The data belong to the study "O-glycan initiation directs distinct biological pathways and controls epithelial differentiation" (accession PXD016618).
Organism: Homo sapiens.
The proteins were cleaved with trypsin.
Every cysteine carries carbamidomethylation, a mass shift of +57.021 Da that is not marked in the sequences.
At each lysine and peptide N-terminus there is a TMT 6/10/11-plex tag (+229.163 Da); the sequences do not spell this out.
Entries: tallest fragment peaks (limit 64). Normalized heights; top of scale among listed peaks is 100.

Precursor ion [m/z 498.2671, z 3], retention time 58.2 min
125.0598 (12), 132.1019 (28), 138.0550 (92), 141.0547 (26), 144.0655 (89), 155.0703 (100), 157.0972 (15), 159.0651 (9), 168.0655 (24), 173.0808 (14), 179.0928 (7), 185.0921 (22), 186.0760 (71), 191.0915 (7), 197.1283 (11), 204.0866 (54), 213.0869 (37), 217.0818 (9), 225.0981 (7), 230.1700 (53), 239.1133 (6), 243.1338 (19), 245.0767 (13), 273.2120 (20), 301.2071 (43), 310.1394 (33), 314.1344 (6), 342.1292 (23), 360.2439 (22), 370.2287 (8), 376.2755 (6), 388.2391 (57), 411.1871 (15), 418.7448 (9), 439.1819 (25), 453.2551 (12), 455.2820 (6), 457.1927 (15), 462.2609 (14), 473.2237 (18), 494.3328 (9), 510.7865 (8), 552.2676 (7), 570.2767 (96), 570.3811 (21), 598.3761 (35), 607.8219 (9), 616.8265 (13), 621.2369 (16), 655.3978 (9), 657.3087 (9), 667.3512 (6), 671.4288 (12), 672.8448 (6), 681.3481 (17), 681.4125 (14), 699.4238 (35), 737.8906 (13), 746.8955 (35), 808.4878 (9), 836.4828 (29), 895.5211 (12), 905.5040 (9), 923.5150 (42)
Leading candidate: ASPLTHSPPDEL (confidence 0.99)
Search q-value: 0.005
Protein: Protein canopy homolog 3 (CNPY3, Q9BT09)
Protein's organism: Homo sapiens
Stretches of unproven order: P3-L4, P9-D10
Peak labels: y1 = 132.10; y4 = 473.22; y5 = 570.28; y6 = 657.31; b1 = 301.21; b2 = 388.24; b4 = 598.38; b5 = 699.42; b6 = 836.48; b6 2+ = 418.74; b7 = 923.52; b7 2+ = 462.26; b8 2+ = 510.79; b10 2+ = 616.83; b11 2+ = 681.35; y2-H2O = 243.13; y5-H2O = 552.27; b2-H2O = 370.23; b5-H2O = 681.41; b7-H2O = 905.50; b7-H2O 2+ = 453.26; b10-H2O 2+ = 607.82; a1 = 273.21; a2 = 360.24; a4 = 570.38; a5 = 671.43; a6 = 808.49; a7 = 895.52; precursor 2+ = 746.90; internal PPD = 310.14; internal PDE = 342.13; internal PPDE = 439.18; intact tag = 230.17